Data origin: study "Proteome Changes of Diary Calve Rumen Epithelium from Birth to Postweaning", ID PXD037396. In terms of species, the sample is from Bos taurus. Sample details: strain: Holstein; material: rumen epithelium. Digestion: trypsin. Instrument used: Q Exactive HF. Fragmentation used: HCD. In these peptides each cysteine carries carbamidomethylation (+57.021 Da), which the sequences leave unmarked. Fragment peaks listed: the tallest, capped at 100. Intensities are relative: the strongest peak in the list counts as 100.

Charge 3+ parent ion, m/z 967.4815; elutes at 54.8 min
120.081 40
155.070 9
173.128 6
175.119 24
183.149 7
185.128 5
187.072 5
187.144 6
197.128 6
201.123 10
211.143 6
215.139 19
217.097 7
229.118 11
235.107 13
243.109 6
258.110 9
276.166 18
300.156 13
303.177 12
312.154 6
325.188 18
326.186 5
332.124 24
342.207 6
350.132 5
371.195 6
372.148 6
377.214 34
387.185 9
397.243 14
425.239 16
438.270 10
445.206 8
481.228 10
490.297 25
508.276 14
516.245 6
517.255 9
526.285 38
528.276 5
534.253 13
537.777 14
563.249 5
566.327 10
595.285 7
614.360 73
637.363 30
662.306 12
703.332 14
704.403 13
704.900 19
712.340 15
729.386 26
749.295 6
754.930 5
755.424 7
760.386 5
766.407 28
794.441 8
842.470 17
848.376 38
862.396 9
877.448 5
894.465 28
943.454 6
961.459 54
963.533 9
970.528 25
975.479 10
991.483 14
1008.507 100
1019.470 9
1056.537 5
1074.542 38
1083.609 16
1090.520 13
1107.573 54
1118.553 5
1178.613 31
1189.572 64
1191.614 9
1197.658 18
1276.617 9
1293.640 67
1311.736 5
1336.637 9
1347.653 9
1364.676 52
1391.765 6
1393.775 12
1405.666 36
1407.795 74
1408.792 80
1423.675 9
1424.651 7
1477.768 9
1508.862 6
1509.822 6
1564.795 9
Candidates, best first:
  VPSSYGAGELLDFSLADAVNQEFLTTR	near certain, 98%
Mods: none | Chemical formula: C129H198N32O44 | Calculated mass: 2899.4240 Da | Precursor mass error: -0.4 ppm | Matched intensity: 58% | Source protein: Desmin (DES, O62654) | Residues whose order the peaks leave open: V1-P2, G6-A7, G8-E9
Fragment matches: {"immonium F": 120.081, "internal SL-CO": 173.128, "y1": 175.119, "internal LA": 185.128, "internal GE": 187.072, "internal LT-CO": 187.144, "b2": 197.128, "internal SL": 201.123, "internal LT": 215.139, "internal FS-H2O": 217.097, "internal LD": 229.118, "internal FS": 235.107, "internal NQ": 243.109, "internal QE": 258.110, "y2": 276.166, "internal GEL": 300.156, "internal DFS-H2O": 332.124, "internal DFS": 350.132, "b4": 371.195, "internal NQE": 372.148, "y3": 377.214, "internal SLAD": 387.185, "y4": 490.297, "b5-H2O": 516.245, "b5": 534.253, "y5": 637.363, "b7": 662.306, "y6": 766.407, "b9": 848.376, "y7-NH3": 877.448, "y7": 894.465, "b10-H2O": 943.454, "b10": 961.459, "y8-NH3": 991.483, "y8": 1008.507, "b11-H2O": 1056.537, "b11": 1074.542, "y9": 1107.573, "y10": 1178.613, "b12": 1189.572, "y11-NH3": 1276.617, "y11": 1293.640, "b13": 1336.637, "y12-NH3": 1347.653, "y12": 1364.676, "b14-H2O": 1405.666, "b14": 1423.675, "y13": 1477.768, "y14": 1564.795}